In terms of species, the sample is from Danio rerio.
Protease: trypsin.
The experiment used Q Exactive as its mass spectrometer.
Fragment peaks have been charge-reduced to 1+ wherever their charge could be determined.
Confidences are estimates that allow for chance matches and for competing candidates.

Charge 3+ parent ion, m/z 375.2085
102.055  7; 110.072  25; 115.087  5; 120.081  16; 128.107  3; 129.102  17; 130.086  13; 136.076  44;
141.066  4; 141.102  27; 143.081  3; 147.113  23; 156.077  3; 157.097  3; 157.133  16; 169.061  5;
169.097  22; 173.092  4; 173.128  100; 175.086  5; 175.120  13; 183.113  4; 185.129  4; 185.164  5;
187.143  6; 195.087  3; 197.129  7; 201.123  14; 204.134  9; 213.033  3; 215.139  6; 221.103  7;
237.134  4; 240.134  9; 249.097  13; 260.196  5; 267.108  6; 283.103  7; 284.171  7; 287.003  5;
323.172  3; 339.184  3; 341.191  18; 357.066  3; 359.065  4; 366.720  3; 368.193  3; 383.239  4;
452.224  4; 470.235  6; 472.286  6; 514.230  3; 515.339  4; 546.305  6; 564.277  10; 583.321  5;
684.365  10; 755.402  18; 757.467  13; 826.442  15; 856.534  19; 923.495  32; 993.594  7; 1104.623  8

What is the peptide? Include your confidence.
1. SLPAATIEHGK | confident

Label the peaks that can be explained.
immonium E (102.06), immonium H (110.07), int AA-CO (115.09), y1-H2O (129.10), y1-NH3 (130.09), int PA-CO (141.10), int AA (143.08), y1 (147.11), int PA (169.10), int AT (173.09), a2 (173.13), b2-H2O (183.11), int TI-CO (187.14), int HG (195.09), int TI-H2O (197.13), b2 (201.12), y2 (204.13), int TI (215.14), int PAA (240.13), int EH-H2O (249.10), int EH (267.11), y3 (341.19), y4-H2O (452.22), y4 (470.24), y5 (583.32), y6 (684.37), y7 (755.40), y8 (826.44), y9 (923.50)

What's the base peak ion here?
The annotation at m/z 173.128 is a2, which stands for the first 2 residues (SL), charge 1+, minus CO.

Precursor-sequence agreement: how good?
Using the theoretical m/z of 375.2084, one obtains an error of +0.3 ppm.

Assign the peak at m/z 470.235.
At m/z 470.235: y4, corresponding to the last 4 residues (EHGK), charge 1+.